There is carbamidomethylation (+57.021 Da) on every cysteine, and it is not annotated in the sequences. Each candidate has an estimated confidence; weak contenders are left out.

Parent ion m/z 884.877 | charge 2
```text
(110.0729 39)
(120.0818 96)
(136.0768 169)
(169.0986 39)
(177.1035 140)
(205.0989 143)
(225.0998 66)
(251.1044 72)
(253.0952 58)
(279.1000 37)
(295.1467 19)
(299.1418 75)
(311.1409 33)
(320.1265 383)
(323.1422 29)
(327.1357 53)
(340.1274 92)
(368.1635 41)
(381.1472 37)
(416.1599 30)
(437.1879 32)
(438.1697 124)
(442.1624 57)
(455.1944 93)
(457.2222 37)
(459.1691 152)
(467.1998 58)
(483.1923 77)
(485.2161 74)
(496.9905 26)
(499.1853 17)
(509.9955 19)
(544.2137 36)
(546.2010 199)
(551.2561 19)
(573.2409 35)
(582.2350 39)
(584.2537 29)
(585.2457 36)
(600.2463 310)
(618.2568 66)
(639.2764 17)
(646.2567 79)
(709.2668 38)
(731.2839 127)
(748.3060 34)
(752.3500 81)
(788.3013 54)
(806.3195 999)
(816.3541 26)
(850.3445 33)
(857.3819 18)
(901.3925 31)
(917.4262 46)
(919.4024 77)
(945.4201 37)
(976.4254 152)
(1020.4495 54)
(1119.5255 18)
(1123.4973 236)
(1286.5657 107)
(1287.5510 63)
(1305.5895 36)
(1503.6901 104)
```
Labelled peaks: 459.1691 y4, 546.2010 y5 +S, 709.2668 y6 +Y, 806.3195 y7 +P, 919.4024 y8 +I, 976.4254 y9 +G, 1123.4973 y10 +F, 1286.5657 y11 +Y, 205.0989 b2 +GF, 320.1265 b3 +D, 483.1923 b4 +Y, 646.2567 b5 +Y, 850.3445 b7 +FG, 901.3925 y8-H2O, 945.4201 b8-H2O, 177.1035 a2, 455.1944 a4, 618.2568 a5, 225.0998 int(SH), 251.1044 int(YS), 253.0952 int(HD), 279.1000 int(DY), 299.1418 int(YY-CO), 311.1409 int(YF), 327.1357 int(YY), 340.1274 int(SHD), 368.1635 int(YFG), 442.1624 int(DYY), 485.2161 int(PYSH), 600.2463 int(PYSHD), 731.2839 int(PYSHDM), 110.0729 H immonium, 120.0818 F immonium, 136.0768 Y immonium
Match: GFDYYFGIPYSHDMG - confident, 99%
Elemental formula: C84H105N17O24S; Matched intensity: 79%; Bond coverage: 10 of 14; Protein match: Arylsulfatase G (ARSG, Q96EG1); Taxon: Homo sapiens; Stretches of unproven order: G1-F2, H12-G15

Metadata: The sample analysed here came from Homo sapiens. Acquired with HCD fragmentation.